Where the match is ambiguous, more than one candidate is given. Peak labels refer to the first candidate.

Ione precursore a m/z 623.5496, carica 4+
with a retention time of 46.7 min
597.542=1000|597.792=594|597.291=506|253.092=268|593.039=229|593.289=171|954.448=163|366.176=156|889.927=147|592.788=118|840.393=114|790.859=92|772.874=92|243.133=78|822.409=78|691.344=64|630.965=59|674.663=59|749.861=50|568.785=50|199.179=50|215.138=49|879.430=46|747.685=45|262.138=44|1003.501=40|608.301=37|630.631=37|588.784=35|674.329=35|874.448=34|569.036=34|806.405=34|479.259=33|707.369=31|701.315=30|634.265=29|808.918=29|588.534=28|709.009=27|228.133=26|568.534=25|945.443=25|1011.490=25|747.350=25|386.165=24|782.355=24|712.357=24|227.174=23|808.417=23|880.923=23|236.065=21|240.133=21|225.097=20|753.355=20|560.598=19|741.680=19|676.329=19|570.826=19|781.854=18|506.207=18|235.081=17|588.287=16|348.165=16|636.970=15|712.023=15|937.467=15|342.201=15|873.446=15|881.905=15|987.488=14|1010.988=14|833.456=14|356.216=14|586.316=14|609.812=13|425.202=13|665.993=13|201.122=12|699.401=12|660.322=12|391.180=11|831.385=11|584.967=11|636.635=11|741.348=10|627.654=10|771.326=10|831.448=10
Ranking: not identified
Observed mass: 2490.169 Da

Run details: The origin of the sample is Homo sapiens. Laser microdissected neuromelanin granules or surrounding substantia nigra tissue; formic acid, sonication, DTT/iodoacetamide, trypsin digestion; nano LC C18 105 min gradient on Orbitrap Fusion Lumos, DDA with HCD or PRM; label-free quantification. The peptides result from digestion with trypsin. The instrument was Orbitrap Fusion Lumos, and the fragmentation method was HCD.